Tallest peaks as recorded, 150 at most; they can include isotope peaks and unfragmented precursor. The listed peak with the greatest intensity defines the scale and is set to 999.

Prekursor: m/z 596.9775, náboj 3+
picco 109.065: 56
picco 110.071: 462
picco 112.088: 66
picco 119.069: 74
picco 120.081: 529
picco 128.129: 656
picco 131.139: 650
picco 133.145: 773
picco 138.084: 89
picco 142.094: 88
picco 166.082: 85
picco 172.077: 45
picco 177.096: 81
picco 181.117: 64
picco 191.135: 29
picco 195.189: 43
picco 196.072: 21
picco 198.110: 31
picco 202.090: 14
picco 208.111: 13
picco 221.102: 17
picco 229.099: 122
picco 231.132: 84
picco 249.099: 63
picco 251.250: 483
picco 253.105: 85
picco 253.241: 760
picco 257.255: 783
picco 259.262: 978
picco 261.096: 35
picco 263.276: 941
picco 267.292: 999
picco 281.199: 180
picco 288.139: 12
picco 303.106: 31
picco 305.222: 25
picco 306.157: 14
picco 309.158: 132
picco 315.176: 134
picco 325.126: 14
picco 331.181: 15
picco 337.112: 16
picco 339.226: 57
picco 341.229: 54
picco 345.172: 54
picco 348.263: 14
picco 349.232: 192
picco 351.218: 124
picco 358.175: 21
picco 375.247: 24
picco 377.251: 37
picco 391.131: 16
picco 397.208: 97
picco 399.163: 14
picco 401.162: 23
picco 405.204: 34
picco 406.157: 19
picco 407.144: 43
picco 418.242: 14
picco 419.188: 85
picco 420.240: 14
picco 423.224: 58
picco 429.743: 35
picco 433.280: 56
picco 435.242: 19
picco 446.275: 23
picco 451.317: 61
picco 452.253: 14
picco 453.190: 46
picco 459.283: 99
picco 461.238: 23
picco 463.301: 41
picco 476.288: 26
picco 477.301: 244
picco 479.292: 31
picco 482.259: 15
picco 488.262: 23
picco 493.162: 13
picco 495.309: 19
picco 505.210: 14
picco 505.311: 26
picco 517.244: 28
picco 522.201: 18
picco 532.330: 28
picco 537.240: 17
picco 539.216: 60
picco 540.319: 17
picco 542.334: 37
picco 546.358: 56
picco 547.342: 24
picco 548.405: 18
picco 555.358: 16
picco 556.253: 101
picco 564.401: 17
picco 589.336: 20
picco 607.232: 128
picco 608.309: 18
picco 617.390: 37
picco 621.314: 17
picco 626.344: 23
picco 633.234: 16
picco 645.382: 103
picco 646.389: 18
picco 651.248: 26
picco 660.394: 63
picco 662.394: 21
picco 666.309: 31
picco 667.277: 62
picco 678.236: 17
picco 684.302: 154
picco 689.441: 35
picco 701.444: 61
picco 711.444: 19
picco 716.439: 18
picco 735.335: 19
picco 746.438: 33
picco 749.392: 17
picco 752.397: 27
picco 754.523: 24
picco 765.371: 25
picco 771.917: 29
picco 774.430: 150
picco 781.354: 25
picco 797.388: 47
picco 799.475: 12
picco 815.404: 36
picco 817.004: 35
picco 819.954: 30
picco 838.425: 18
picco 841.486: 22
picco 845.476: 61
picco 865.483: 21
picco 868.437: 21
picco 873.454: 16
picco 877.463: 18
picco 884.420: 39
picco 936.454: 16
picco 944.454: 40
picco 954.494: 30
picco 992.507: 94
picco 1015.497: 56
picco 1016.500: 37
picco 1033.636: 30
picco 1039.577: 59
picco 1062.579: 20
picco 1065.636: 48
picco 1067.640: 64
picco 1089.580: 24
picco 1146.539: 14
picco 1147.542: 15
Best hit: (tmtpro)-ATPAEAFIQHDER
Match confidence: 0.90
Mods: a TMTpro tag on the N-terminus
Molecular formula: C72[13C]7H122N20[15N]2O25
Error: -1.1 ppm
Cleavages seen: 8 of 12
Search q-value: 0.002
Protein match: Protein arginine methyltransferase NDUFAF7 (Ndufaf7, A0A9J7GFV5)
Residues: 275-287
Taxon: Cricetulus griseus
Measured neutral mass: 1787.911 Da
Order not shown by the fragments: A1-T2, P3-A4, D11-R13
Peak assignments: y3 = 419.188; y4 = 556.253; y5 = 684.302; y6 = 797.388; y7 = 944.454; y8 = 1015.497; b2 = 477.301; b4 = 645.382; b5 = 774.430; b6 = 845.476; y4-NH3 = 539.216; y5-NH3 = 667.277; b2-H2O = 459.283; a3 = 546.358; a4 = 617.390; a5 = 746.438; int EAFI = 461.238; imm. H = 110.071; imm. R-NH3 = 112.088; imm. F = 120.081; reporter = 128.129; reporter = 131.139; reporter = 133.145; b4+i = 646.389; y8+i = 1016.500

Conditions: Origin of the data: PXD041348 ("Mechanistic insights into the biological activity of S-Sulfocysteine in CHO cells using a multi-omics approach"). Source organism: Cricetulus griseus. Digested with trypsin. Acquisition instrument: timsTOF Pro.